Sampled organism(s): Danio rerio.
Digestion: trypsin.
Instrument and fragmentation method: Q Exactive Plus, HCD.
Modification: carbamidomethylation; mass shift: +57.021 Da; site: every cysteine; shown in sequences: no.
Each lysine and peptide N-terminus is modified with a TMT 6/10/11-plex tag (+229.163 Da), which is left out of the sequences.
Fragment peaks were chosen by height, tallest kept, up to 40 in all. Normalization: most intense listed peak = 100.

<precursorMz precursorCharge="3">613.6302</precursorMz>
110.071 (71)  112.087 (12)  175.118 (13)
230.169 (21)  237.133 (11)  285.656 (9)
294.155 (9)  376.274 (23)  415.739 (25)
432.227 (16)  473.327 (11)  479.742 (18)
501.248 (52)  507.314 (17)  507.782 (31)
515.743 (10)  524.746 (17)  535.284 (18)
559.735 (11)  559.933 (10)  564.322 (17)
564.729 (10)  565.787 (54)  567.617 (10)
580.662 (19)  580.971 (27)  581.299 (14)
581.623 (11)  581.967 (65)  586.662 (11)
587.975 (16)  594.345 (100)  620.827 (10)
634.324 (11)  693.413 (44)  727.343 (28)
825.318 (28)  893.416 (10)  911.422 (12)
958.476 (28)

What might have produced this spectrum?
SDS[Phospho]PEPSHVSMK (prob. 0.98)

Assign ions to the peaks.
y1+ = 376.27 | y2+ = 507.31 | y3+ = 594.35 | y4+ = 693.41 | y5++ = 415.74 | y7++ = 507.78 | y9++ = 620.83 | b2+ = 432.23 | b5+ = 825.32 | b3-H3PO4+ = 501.25 | b5-H3PO4+ = 727.34 | b7-H3PO4+ = 911.42 | b8-H3PO4++ = 524.75 | b8-H2O++ = 564.73 | parent-H3PO4+++ = 580.97 | HV internal = 237.13 | H immonium = 110.07 | tag ion = 230.17

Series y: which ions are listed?
y1, y2, y3, y4, y5, y7 and y9.

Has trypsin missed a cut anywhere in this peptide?
Zero missed sites.

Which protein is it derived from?
NACHT, LRR and PYD domains-containing protein 3 isoform X1 (si:ch211-181d7.2, A0A8M6YSM0), residues 59 to 70.

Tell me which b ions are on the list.
b2 and b5.